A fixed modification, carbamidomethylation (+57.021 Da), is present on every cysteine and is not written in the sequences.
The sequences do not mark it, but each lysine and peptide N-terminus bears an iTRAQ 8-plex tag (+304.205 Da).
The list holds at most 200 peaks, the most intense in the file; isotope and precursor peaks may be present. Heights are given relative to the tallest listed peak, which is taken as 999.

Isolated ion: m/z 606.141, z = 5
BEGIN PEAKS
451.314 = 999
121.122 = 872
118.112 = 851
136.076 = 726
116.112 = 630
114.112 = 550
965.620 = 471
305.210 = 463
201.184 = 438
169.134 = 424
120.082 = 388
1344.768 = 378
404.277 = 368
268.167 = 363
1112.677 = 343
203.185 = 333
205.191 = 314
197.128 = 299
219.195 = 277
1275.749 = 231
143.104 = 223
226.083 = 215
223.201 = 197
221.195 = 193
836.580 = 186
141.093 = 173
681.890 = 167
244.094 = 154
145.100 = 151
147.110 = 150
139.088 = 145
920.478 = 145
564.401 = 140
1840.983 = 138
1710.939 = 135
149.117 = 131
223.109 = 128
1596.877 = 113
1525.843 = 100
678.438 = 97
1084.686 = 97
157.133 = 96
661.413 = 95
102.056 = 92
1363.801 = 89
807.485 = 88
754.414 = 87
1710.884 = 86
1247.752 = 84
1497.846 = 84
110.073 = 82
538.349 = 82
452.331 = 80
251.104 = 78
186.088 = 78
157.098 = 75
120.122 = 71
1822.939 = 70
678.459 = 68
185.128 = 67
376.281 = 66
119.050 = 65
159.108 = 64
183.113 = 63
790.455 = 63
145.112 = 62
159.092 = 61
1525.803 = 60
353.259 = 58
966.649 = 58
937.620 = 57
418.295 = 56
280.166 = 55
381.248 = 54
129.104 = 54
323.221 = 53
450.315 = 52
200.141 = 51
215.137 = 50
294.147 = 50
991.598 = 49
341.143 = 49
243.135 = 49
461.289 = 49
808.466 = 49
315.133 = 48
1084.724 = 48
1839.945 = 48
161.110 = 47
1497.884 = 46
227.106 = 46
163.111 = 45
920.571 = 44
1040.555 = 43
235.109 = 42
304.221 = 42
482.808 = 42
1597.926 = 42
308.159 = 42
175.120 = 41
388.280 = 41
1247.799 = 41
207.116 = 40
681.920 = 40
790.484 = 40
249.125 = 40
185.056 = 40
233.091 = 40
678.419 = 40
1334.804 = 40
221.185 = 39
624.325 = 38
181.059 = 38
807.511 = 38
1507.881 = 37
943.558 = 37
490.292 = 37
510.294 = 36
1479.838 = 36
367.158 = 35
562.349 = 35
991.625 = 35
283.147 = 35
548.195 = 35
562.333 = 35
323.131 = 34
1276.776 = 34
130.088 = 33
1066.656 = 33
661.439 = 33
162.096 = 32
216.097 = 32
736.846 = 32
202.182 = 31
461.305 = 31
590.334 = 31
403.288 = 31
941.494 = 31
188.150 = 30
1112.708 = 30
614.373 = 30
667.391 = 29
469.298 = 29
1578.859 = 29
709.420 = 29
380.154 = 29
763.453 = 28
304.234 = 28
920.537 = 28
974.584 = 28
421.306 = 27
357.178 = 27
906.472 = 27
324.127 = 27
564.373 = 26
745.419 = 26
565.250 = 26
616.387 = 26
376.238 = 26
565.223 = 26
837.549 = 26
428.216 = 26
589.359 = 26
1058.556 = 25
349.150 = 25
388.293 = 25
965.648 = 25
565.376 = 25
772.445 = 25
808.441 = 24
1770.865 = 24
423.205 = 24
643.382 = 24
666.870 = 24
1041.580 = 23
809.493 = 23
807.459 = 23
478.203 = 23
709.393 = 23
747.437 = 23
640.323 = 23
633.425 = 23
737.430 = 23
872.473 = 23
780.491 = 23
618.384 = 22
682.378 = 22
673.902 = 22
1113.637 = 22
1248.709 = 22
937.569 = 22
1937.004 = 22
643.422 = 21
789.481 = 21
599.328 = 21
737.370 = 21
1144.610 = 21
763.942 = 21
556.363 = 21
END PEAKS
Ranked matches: {"VKEFYSYANEPVAIENLK": "99%"}
PTMs: only the fixed ones
Elemental formula: C119[13C]21H220N31[15N]3O39
Intensity explained: 48%
Backbone bonds with an ion: 17 of 17
Precursor neutral mass: 3025.669 Da
Order taken from the database: none
Marked peaks: 451.314 [y1+] | 121.122 [reporter ion] | 118.112 [reporter ion] | 136.076 [Imm-Y] | 116.112 [reporter ion] | 114.112 [reporter ion] | 965.620 [b3+] | 305.210 [whole tag] | 1344.768 [b6-H2O+] | 404.277 [b1+] | 1112.677 [b4+] | 1275.749 [b5+] | 836.580 [b2+] | 681.890 [b6++] | 920.478 [b10++] | 564.401 [y2+] | 1710.939 [b9+] | 1596.877 [b8+] | 1525.843 [b7+] | 678.438 [y3+] | 1084.686 [a4+] | 661.413 [y3-NH3+] | 807.485 [y4+] | 754.414 [b7-H2O++] | 1247.752 [a5+] | 1497.846 [a7+] | 120.122 [reporter ion] | 1822.939 [b10-NH3+] | 376.281 [a1+] | 790.455 [y4-NH3+] | 937.620 [a3+] | 381.248 [internal PVAI] | 991.598 [y6+] | 341.143 [internal NEP] | 1839.945 [b10+] | 920.571 [y5+] | 323.131 [internal NEP-H2O] | 1578.859 [b8-H2O+] | 974.584 [y6-NH3+] | 349.150 [internal YAN] | 872.473 [internal KEFY] | 1937.004 [b11+] | 789.481 [y4-H2O+]

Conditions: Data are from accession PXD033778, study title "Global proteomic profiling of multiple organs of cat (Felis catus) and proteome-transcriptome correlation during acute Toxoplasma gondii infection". Species: Felis catus. Sample conditions: time: 7 days post-infection. The digestion used trypsin. Instrument | TripleTOF 5600.